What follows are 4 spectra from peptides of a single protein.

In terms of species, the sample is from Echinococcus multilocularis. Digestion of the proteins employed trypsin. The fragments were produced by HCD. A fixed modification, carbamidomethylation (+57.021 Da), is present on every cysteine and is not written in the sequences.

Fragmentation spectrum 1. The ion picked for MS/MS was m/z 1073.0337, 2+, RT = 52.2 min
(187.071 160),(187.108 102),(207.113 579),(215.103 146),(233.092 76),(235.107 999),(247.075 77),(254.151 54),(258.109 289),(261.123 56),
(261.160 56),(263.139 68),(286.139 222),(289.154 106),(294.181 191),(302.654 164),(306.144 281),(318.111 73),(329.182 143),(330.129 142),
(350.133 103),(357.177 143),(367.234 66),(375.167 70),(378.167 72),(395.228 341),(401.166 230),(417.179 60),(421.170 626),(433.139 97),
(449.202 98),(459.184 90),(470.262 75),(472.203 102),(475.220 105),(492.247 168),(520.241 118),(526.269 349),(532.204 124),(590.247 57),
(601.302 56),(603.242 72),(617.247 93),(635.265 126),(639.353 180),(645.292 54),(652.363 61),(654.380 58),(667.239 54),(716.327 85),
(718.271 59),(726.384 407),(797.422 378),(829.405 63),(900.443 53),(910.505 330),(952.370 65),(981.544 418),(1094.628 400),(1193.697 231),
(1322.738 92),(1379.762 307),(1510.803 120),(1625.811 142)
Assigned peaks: y_2 (294.18) | y_3 (395.23) | y_4 (526.27) | y_5 (639.35) | y_6 (726.38) | y_7 (797.42) | y_8 (910.51) | y_9 (981.54) | y_10 (1094.63) | y_11 (1193.70) | y_12 (1322.74) | y_13 (1379.76) | y_14 (1510.80) | b_2 (235.11) | b_3 (306.14) | b_4 (421.17) | b_5 (520.24) | b_6 (635.27) | b_9 (952.37) | a_2 (207.11) | a_5 (492.25) | AD internal (187.07) | DV-28 internal (187.11) | DV internal (215.10) | DM internal (247.08) | AAD internal (258.11) | ADV internal (286.14) | MGE internal (318.11) | DVD internal (330.13) | AADV internal (357.18) | ADVD internal (401.17) | MGEV internal (417.18) | DMGE internal (433.14)
Potential peptides:
- YAADVDMGEVLALASLMTFK	high

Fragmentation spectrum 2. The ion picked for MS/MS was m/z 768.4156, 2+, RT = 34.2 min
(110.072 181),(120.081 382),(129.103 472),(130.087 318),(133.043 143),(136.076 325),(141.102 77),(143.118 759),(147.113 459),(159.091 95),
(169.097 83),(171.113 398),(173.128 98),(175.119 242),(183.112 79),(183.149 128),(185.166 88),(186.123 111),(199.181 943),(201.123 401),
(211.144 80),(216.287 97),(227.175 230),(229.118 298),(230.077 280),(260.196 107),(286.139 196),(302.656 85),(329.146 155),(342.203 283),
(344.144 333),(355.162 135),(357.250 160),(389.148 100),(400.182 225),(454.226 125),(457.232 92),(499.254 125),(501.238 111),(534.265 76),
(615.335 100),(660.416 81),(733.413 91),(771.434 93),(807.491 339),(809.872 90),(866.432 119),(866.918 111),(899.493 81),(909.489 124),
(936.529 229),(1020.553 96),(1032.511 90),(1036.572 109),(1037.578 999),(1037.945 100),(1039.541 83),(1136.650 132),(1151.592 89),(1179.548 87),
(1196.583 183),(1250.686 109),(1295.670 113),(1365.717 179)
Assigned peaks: y_1 (147.11) | y_2 (260.20) | y_3 (357.25) | y_5 (660.42) | y_6 (807.49) | y_7 (936.53) | y_8 (1037.58) | y_9 (1136.65) | y_10 (1250.69) | y_11 (1365.72) | b_2 (171.11) | b_3 (286.14) | b_4 (400.18) | b_5 (499.25) | b_9 (1032.51) | y_1-18 (129.10) | y_1-17 (130.09) | y_8-17 (1020.55) | a_2 (143.12) | VT-28 internal (173.13) | VT-18 internal (183.11) | PI-28 internal (183.15) | VT internal (201.12) | PI internal (211.14) | DN internal (230.08) | VDN internal (329.15) | TEFR internal (534.27) | immonium F (120.08)
Potential peptides:
- AVDNVTEFRFPIK	high

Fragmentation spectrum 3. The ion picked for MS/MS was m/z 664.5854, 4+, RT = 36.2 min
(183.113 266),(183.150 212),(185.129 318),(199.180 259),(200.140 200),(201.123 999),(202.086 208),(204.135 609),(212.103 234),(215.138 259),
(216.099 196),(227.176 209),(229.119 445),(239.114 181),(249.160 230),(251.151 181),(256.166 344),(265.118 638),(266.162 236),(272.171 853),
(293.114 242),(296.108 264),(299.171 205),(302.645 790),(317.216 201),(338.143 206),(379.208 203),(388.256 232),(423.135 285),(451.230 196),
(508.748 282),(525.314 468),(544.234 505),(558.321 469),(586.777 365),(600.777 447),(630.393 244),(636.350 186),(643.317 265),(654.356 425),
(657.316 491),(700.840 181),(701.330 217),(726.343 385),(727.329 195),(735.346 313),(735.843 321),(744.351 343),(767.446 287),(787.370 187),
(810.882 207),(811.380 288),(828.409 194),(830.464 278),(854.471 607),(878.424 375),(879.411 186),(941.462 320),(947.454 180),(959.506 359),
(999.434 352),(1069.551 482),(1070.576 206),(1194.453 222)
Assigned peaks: y_2 (204.14) | y_3 (317.22) | y_4 (388.26) | y_5 (525.31) | y_6 (654.36) | y_7 (767.45) | y_8 (854.47) | y_10 (1069.55) | b_2 (293.11) | b_8^2 (544.23) | b_9^2 (600.78) | b_10^2 (657.32) | b_11^2 (700.84) | b_12^2 (744.35) | y_6-18 (636.35) | b_12-18^2 (735.35) | b_12-17^2 (735.84) | a_2 (265.12) | EHA internal (338.14) | HALG internal (379.21) | LEHA internal (451.23)
Potential peptides:
- YEKDNHYHILSSVSQSLEHALGK	high

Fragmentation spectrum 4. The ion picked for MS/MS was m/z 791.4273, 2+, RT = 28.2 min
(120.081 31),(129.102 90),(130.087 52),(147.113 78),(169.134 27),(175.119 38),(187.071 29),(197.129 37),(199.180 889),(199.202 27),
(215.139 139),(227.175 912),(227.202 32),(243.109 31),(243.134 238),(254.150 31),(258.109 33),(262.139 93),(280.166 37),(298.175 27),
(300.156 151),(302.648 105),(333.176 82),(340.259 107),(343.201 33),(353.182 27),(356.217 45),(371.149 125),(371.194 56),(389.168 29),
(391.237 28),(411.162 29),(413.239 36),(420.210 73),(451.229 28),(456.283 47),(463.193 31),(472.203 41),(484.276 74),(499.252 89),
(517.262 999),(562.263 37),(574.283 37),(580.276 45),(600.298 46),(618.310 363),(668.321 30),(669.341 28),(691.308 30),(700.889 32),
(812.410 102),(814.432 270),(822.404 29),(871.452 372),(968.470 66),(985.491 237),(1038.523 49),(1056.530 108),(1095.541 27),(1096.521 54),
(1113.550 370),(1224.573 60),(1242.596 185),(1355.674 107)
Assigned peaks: y_1 (147.11) | y_2 (262.14) | y_3 (333.18) | y_4 (420.21) | y_5 (517.26) | y_6 (618.31) | y_8 (814.43) | y_9 (871.45) | y_10 (985.49) | y_11 (1056.53) | y_12 (1113.55) | y_13 (1242.60) | y_14 (1355.67) | b_2 (227.18) | b_3 (340.26) | y_1-18 (129.10) | y_1-17 (130.09) | y_5-18 (499.25) | y_6-18 (600.30) | y_10-17 (968.47) | y_11-18 (1038.52) | y_12-18 (1095.54) | y_12-17 (1096.52) | y_13-18 (1224.57) | y_14-18^2 (669.34) | a_2 (199.18) | PV-28 internal (169.13) | EG internal (187.07) | PV internal (197.13) | LE-28 internal (215.14) | GAN internal (243.11) | LE internal (243.13) | GPV internal (254.15) | EGA internal (258.11) | PVT-18 internal (280.17) | PVT internal (298.18) | LEG internal (300.16) | ILE internal (356.22) | LEGA internal (371.19) | ILEG internal (413.24)
Potential peptides:
- LILEGANGPVTPSADK	high

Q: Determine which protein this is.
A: Glutamate dehydrogenase (A0A068Y8H1).

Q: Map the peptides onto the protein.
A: AVDNVTEFRFPIK (77-89), YAADVDMGEVLALASLMTFK (118-137), LILEGANGPVTPSADK (367-382), YEKDNHYHILSSVSQSLEHALGK (425-447).

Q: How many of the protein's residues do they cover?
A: 72 of 522 residues (14%).